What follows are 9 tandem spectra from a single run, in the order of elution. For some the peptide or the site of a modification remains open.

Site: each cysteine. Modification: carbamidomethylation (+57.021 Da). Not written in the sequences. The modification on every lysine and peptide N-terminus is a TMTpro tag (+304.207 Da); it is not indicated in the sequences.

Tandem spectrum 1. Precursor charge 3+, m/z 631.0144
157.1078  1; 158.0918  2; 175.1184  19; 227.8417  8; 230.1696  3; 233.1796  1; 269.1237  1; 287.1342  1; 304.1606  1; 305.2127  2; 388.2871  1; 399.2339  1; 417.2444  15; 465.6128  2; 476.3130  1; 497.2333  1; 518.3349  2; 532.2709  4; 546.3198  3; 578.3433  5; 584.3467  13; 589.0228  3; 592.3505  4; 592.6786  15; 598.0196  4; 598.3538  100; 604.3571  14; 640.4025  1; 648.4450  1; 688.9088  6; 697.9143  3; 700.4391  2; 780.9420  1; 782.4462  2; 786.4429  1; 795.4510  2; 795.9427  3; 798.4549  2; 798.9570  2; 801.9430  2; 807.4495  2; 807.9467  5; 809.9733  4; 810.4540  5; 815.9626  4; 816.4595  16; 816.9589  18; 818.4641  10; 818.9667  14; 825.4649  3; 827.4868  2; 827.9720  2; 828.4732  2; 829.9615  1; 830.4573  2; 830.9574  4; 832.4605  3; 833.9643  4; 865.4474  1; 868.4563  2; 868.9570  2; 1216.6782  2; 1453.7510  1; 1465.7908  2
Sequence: GRLS(ph)KEDIER 0.99
Error: -0.4 ppm | Order not fixed by the main ion series: G1-R2, L3-E6
Fragment ions:
157.1078	y1-H2O
158.0918	y1-NH3
175.1184	y1
287.1342	y2-NH3
304.1606	y2
305.2127	tag ion
399.2339	y3-H2O
417.2444	y3
518.3349	b2
532.2709	y4
598.3538	prec-H3PO4 3+
688.9088	b7-H3PO4 2+
700.4391	b4-H3PO4
809.9733	b9-H3PO4 2+

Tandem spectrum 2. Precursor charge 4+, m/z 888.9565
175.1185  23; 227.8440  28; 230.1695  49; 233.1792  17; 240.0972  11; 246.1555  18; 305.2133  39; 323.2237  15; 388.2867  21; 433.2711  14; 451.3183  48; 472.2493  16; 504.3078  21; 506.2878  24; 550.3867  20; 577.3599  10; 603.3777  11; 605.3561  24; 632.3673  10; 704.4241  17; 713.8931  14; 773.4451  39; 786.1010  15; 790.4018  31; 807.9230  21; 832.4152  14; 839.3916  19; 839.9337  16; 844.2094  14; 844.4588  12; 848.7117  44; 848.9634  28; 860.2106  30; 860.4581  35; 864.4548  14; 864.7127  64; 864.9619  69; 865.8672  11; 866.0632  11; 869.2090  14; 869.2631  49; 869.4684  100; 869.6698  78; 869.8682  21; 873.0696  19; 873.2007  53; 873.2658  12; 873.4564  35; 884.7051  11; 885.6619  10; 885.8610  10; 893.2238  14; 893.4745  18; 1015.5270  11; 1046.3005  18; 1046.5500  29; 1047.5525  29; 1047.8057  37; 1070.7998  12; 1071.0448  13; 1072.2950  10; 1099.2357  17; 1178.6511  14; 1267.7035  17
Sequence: QAVEM(ox)KNDKSEEEQSSSS(ph)VK 0.25; QAVEM(ox)KNDKSEEEQSSS(ph)SVK 0.25; QAVEM(ox)KNDKSEEEQSS(ph)SSVK 0.15; QAVEM(ox)KNDKSEEEQS(ph)SSSVK 0.15
Fragment ions, assuming the first:
305.2133	tag ion
433.2711	b1
451.3183	y1
504.3078	b2
550.3867	y2
603.3777	b3
884.7051	prec-NH3 4+
1015.5270	y13-H3PO4 2+

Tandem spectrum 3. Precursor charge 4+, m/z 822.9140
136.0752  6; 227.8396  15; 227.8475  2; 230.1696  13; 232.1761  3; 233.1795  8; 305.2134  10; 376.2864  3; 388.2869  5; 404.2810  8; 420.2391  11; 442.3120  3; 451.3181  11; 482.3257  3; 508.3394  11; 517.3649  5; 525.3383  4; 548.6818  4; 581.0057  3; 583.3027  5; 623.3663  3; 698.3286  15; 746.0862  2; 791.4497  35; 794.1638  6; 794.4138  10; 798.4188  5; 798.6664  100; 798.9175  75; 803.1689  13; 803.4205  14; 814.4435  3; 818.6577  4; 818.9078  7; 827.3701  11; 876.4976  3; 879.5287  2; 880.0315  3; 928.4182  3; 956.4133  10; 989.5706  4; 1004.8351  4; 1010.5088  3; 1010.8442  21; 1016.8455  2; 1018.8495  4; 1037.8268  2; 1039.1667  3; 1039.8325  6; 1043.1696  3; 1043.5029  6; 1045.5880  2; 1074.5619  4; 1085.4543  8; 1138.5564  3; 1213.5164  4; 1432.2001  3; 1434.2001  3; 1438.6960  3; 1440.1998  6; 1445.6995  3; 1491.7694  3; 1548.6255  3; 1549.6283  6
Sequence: DYDEEEQGYDS(ph)EKEKK 0.99
Error: +1.2 ppm | Order not fixed by the main ion series: G8-D10, K13-E14
Fragment ions:
136.0752	immonium Y
305.2134	tag ion
420.2391	b1
442.3120	y2 2+
451.3181	y1
482.3257	y4 3+
525.3383	y5 3+
581.0057	y6 3+
583.3027	b2
698.3286	b3
798.4188	prec-H3PO4 4+
818.6577	prec-NH3 4+
818.9078	prec-NH3 4+ isotope
827.3701	b4
879.5287	y7-H3PO4 2+
880.0315	y7-H3PO4 2+ isotope
928.4182	a5
956.4133	b5
989.5706	y9-H3PO4 2+
1085.4543	b6
1213.5164	b7
1548.6255	b10
1549.6283	b10 isotope

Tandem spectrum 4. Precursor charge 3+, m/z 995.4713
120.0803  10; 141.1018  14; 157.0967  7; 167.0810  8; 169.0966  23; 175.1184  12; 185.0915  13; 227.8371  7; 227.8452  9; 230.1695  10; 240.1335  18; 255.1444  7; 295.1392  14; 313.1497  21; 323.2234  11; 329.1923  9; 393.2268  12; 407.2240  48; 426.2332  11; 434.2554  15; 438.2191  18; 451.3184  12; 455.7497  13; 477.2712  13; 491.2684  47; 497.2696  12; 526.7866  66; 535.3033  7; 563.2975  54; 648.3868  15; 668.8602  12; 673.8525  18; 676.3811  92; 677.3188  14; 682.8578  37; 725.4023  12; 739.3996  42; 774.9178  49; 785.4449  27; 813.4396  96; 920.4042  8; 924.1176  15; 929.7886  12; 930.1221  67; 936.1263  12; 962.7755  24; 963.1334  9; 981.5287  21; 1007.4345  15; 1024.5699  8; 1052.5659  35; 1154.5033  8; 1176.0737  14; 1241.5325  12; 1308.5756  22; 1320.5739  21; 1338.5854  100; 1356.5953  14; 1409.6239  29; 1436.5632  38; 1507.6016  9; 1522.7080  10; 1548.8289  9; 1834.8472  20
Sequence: EELHPAAPSQLAPSFSSSS(ph)SSSSGPR 0.40; EELHPAAPSQLAPSFSSS(ph)SSSSSGPR 0.25; EELHPAAPSQLAPSFSS(ph)SSSSSSGPR 0.20
Fragment ions, assuming the first:
120.0803	immonium F
141.1018	int(PA-CO)
157.0967	int(PS-CO)
167.0810	int(PS-H2O)
169.0966	int(PA)
175.1184	y1
185.0915	int(PS)
240.1335	int(PAA)
255.1444	y2-NH3
295.1392	int(PSQ-H2O)
313.1497	int(PSQ)
329.1923	y3
407.2240	b4 2+
426.2332	int(PSQL)
434.2554	b1
455.7497	b5 2+
491.2684	b6 2+
497.2696	int(PSQLA)
526.7866	b7 2+
535.3033	a2
563.2975	b2
648.3868	a3
673.8525	b10-H2O 2+
676.3811	b3
677.3188	y7
682.8578	b10 2+
739.3996	b11 2+
774.9178	b12 2+
785.4449	a4
813.4396	b4
920.4042	y10-H3PO4
981.5287	b6
1007.4345	y11-H3PO4
1024.5699	a7
1052.5659	b7
1154.5033	y12-H3PO4
1241.5325	y13-H3PO4
1338.5854	y14-H3PO4
1409.6239	y15-H3PO4
1436.5632	y14
1507.6016	y15
1522.7080	y16-H3PO4
1548.8289	b12
1834.8472	y19-H3PO4

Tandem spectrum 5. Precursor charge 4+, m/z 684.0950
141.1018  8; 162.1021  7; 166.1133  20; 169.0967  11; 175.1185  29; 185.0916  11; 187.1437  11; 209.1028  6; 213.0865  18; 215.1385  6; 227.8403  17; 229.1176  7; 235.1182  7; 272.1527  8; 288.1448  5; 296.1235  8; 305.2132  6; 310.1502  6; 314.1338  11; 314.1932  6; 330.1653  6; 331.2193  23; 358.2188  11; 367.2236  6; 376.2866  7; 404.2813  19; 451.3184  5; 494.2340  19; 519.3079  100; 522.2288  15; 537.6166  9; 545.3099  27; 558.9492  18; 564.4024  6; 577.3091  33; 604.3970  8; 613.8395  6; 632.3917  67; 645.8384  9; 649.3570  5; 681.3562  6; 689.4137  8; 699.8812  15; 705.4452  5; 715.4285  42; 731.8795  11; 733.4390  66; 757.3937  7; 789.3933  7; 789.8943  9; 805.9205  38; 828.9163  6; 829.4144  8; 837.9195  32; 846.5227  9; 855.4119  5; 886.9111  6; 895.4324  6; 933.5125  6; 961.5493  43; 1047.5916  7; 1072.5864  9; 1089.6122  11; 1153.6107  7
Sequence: VDLTLDPDTAHPALM(ox)LS(ph)PDRR 0.99
Error: -0.7 ppm | Order not fixed by the main ion series: P7-S17, P18-D19
Fragment ions:
141.1018	int(PA-CO)
166.1133	y2 2+
169.0967	int(PA)
175.1185	y1
185.0916	int(DP-CO)
187.1437	int(LT-CO)
209.1028	int(AH)
213.0865	int(DP)
215.1385	int(LT)
229.1176	int(DL)
235.1182	int(HP)
272.1527	y4 2+
296.1235	int(PDT-H2O)
305.2132	tag ion
310.1502	int(TAH)
314.1338	int(PDT)
314.1932	y2-NH3
330.1653	int(DLT)
331.2193	y2
376.2866	a1
404.2813	b1
519.3079	b2
522.2288	int(PDTAH)
577.3091	y10-H3PO4 2+
604.3970	a3
632.3917	b3
645.8384	y11-H3PO4 2+
681.3562	y12-H3PO4 2+
705.4452	a4
715.4285	b4-H2O
731.8795	y13-H3PO4 2+
733.4390	b4
789.3933	y14-H3PO4 2+
789.8943	y14-H3PO4 2+ isotope
837.9195	y15-H3PO4 2+
846.5227	b5
886.9111	y15 2+
895.4324	y16-H3PO4 2+
961.5493	b6
1153.6107	y10-H3PO4

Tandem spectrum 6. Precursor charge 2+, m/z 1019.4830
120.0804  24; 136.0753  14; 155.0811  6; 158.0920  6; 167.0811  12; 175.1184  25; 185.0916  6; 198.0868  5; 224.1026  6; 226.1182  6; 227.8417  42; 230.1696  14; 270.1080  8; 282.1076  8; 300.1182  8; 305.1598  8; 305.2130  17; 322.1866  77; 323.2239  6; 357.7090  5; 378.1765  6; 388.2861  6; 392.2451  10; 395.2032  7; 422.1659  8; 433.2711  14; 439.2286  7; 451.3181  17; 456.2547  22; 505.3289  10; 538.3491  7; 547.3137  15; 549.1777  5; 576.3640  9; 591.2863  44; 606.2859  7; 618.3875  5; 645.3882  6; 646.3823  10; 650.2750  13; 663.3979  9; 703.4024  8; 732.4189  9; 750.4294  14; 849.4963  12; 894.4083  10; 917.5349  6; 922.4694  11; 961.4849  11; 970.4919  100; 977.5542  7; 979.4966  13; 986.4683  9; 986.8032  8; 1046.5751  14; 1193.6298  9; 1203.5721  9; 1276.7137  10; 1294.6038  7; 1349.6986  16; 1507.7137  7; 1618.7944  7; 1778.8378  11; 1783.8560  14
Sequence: QNVGTLESFS(ph)PGDFR 0.90; QNVGTLES(ph)FSPGDFR 0.10
Error: -0.7 ppm | Order not fixed by the main ion series: T5-L6, S8-S10, P11-D13
Fragment ions, assuming the first:
120.0804	immonium F
155.0811	int(PG)
158.0920	y1-NH3
175.1184	y1
270.1080	int(PGD)
305.1598	y2-NH3
305.2130	tag ion
322.1866	y2
433.2711	b1
547.3137	b2
591.2863	y5
618.3875	a3
646.3823	b3
703.4024	b4
894.4083	y8-H3PO4
917.5349	b6
970.4919	prec-H3PO4 2+
1046.5751	b7
1294.6038	y12-H3PO4
1349.6986	b10-H3PO4
1507.7137	y14-H3PO4
1618.7944	b13-H3PO4

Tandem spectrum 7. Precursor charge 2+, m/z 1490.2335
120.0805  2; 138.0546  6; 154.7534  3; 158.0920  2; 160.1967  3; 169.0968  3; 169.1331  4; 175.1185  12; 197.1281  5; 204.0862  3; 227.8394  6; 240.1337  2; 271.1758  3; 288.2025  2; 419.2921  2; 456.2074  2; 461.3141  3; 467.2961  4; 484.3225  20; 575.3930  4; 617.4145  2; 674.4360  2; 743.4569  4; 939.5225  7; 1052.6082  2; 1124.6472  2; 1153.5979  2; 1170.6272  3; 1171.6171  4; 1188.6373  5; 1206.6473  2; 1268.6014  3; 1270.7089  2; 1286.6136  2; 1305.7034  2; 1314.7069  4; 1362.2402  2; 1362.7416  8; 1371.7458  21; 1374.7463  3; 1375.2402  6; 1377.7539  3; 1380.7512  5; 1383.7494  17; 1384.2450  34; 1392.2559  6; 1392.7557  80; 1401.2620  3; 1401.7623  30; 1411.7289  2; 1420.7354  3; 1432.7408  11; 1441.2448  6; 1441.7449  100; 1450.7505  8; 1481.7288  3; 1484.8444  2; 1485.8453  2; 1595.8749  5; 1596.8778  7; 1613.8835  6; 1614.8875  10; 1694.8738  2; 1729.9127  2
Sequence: RRGS(ph)S(ph)GSVDETLFALPAASEPVIR 0.40; RRGS(ph)SGS(ph)VDETLFALPAASEPVIR 0.35; RRGSS(ph)GS(ph)VDETLFALPAASEPVIR 0.10; RRGS(ph)SGSVDET(ph)LFALPAASEPVIR 0.05
Fragment ions, assuming the first:
120.0805	immonium F
158.0920	y1-NH3
175.1185	y1
271.1758	y2-NH3
288.2025	y2
461.3141	b1
467.2961	y4-NH3
484.3225	y4
617.4145	b2
674.4360	b3
743.4569	b4-H3PO4
939.5225	y9
1052.6082	y10
1268.6014	b9-H3PO4
1270.7089	y12
1441.2448	prec-H3PO4 2+
1481.7288	prec-NH3 2+
1484.8444	y14
1485.8453	y14 isotope
1595.8749	y15-H2O
1596.8778	y15-H2O isotope
1613.8835	y15
1614.8875	y15 isotope

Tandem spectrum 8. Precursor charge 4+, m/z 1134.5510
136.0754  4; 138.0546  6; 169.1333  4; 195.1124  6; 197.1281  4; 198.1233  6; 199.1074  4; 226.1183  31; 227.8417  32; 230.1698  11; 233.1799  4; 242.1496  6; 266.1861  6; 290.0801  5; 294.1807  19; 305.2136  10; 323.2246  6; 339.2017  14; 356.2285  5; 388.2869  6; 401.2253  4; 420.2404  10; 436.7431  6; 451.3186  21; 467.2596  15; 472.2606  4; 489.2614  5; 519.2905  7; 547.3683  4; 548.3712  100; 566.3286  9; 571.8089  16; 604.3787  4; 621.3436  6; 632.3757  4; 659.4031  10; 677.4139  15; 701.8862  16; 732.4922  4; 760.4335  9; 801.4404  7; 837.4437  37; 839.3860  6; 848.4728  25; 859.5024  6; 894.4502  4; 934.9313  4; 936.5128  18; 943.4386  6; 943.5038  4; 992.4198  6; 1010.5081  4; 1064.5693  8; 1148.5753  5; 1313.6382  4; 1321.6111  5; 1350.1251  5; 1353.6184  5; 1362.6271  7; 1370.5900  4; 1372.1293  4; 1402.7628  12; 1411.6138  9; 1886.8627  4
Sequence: DS(ph)S(ph)TSYTETKDPSSGQEVATPPVPQLQVCEPK 0.15; DS(ph)STS(ph)YTETKDPSSGQEVATPPVPQLQVCEPK 0.15; DS(ph)ST(ph)SYTETKDPSSGQEVATPPVPQLQVCEPK 0.10; DS(ph)STSY(ph)TETKDPSSGQEVATPPVPQLQVCEPK 0.05
Fragment ions, assuming the first:
136.0754	immonium Y
169.1333	int(PV-CO)
195.1124	int(PP)
197.1281	int(PV)
198.1233	int(PQ-CO)
199.1074	int(TP)
226.1183	int(PQ)
242.1496	int(QL)
290.0801	int(CE)
294.1807	int(PPV)
305.2136	tag ion
339.2017	int(PQL)
420.2404	b1
451.3186	y1
467.2596	int(PQLQ)
489.2614	b2-H3PO4
519.2905	int(PPVPQ)
548.3712	y2
566.3286	int(PQLQV)
632.3757	int(PPVPQL)
659.4031	y3-H2O
677.4139	y3
701.8862	y9 2+
837.4437	y4
848.4728	y12 2+
936.5128	y5
943.4386	b11-H3PO4 2+
992.4198	b11 2+
1064.5693	y6
1402.7628	y9
1411.6138	b20-H2O 2+

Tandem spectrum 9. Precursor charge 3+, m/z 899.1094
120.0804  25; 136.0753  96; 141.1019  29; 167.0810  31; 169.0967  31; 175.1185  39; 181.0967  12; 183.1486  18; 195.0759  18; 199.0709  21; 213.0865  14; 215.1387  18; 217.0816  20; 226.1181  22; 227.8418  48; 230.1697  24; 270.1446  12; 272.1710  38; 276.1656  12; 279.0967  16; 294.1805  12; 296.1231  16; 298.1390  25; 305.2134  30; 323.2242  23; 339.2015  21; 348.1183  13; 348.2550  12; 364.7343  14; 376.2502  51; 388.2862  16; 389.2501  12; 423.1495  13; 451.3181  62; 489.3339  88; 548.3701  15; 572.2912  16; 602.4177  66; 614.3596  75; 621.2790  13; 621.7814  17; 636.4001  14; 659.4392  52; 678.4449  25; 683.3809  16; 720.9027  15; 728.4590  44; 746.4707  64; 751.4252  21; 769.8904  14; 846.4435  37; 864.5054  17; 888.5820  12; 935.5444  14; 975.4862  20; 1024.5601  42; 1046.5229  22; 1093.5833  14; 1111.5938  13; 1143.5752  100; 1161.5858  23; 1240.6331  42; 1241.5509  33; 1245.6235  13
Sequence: AILGSYDSELTPAEYS(ph)PQLTR 0.99
Error: -1.9 ppm | Order not fixed by the main ion series: Y6-D7, L10-T11, P12-S16, P17-Q18
Fragment ions:
136.0753	immonium Y
141.1019	int(PA-CO)
169.0967	int(PA)
175.1185	y1
199.0709	int(SE-H2O)
215.1387	int(LT)
217.0816	int(SE)
226.1181	int(PQ)
270.1446	int(TPA)
276.1656	y2
279.0967	int(YD)
298.1390	int(PAE)
305.2134	tag ion
339.2015	int(PQL)
348.2550	a1
376.2502	b1
389.2501	y3
423.1495	int(GSYD)
489.3339	b2
572.2912	y10-H3PO4 2+
602.4177	b3
614.3596	y5
621.2790	y10 2+
621.7814	y10 2+ isotope
659.4392	b4
683.3809	y6-H3PO4
728.4590	b5-H2O
746.4707	b5
846.4435	y7-H3PO4
975.4862	y8-H3PO4
1024.5601	b7
1046.5229	y9-H3PO4
1093.5833	b8-H2O
1111.5938	b8
1143.5752	y10-H3PO4
1240.6331	b9
1241.5509	y10

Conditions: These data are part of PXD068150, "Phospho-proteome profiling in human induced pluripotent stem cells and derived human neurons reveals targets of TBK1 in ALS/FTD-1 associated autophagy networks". The sample comes from Homo sapiens. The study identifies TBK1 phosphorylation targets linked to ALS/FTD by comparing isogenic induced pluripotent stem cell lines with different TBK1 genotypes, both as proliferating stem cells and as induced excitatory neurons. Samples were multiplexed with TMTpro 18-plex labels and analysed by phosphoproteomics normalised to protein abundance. Cell pellets lysed in guanidine HCl, reduced, alkylated, LysC/trypsin digested, TMTpro 18-plex labelled and pooled; TiO2 phosphopeptide enrichment with flow-through kept; high-pH reversed-phase fractionation; Orbitrap LC-MS/MS with HCD MS2. Conditions of this sample: method: TMTpro 18-plex, Orbitrap HCD MS2. Protease for the digest: trypsin. Fragment ions were generated by HCD.